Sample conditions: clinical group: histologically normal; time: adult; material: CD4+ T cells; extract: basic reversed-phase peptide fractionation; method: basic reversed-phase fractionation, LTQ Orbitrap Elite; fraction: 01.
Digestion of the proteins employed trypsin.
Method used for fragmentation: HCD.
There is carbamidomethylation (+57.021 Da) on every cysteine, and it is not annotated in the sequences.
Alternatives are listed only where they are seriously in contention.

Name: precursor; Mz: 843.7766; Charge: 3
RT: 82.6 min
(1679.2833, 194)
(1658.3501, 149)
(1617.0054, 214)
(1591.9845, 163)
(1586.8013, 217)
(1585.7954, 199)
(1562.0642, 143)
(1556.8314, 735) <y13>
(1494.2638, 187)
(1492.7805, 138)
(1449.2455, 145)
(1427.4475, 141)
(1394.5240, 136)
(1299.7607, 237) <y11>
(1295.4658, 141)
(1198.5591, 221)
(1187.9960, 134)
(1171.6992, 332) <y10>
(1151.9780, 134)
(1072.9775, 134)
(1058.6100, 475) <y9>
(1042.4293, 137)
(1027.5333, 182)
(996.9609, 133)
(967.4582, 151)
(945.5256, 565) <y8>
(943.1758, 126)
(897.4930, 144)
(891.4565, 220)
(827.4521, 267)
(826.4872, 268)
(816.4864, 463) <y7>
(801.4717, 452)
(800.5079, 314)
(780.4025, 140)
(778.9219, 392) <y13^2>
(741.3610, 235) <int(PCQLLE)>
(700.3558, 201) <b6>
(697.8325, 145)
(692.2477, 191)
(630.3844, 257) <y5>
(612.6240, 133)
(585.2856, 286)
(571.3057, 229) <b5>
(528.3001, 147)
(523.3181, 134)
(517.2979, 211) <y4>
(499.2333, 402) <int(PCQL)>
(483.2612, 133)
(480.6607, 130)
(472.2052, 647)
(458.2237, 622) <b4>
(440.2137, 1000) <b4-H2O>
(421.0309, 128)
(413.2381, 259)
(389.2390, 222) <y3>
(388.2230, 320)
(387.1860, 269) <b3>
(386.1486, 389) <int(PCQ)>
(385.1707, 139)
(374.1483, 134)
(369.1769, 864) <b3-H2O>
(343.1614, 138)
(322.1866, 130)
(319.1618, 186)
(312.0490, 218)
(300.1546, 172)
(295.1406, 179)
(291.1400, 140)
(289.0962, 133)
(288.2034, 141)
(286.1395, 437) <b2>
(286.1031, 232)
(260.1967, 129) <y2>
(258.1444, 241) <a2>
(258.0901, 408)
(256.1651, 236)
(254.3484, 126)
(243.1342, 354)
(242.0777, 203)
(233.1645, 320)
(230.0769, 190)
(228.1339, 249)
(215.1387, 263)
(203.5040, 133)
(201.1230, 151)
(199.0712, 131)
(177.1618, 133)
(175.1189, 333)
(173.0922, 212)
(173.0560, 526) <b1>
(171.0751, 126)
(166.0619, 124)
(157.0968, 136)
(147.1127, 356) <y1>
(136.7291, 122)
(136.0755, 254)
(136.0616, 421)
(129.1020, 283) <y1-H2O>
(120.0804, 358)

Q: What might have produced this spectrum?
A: (carb)-EITAIESSVPCQLLESVLQELK
P(correct): 99%
Other candidates: none found

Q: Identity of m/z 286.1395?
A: m/z 286.1395 is due to b2, that is, the first 2 residues (EI), charge 1+.

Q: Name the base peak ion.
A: Peak at m/z 440.2137, assigned b4-H2O: the first 4 residues (EITA), charge 1+ after loss of water.

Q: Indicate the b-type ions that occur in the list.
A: b1, b2, b3, b4, b5 and b6.

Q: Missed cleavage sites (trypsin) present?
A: The peptide contains none.